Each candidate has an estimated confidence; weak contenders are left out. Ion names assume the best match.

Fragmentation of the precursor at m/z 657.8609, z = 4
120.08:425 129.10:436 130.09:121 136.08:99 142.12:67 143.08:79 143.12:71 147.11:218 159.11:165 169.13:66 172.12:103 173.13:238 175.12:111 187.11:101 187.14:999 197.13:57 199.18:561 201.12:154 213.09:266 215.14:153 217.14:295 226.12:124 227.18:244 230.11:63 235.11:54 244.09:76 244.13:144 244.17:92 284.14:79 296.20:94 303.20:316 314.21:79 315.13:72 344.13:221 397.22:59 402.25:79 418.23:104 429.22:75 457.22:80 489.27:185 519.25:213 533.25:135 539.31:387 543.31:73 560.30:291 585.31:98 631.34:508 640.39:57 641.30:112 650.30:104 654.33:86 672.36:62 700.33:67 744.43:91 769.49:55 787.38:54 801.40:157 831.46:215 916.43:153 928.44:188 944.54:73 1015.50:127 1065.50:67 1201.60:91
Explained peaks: 147.11 y1, 303.20 y3, 418.23 y4, 489.27 y5, 560.30 y6, 631.34 y7, 744.43 y8, 831.46 y9, 944.54 y10, 227.18 b2, 314.21 b3, 769.49 b7, 129.10 y1-H2O, 130.09 y1-NH3, 296.20 b3-H2O, 199.18 a2, 244.09 int(ADG), 315.13 int(AADG), 344.13 int(PDM), 457.22 int(PDMI)
Best match: ILSVDKIEDSKPDMILSIAAADGVK
P(correct): 0.99
Runners-up: -
PTMs: none
Chemical formula: C115H198N28O39S
Calculated mass: 2627.4092 Da
Source protein: DUF4139 domain-containing protein (TDE_2671, Q73JA4)
Protein positions: 123-147
Taxon: Treponema denticola
Precursor neutral mass: 2627.414 Da

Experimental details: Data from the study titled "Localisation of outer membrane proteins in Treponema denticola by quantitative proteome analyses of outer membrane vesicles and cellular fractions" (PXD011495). Sample organism: Treponema denticola ATCC 35405. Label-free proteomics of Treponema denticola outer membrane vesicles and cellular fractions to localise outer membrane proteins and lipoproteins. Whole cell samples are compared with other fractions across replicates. The sample: strain: ATCC 35405. The proteins had been digested by trypsin. Peptides were fragmented with HCD and the spectra were recorded on Q Exactive.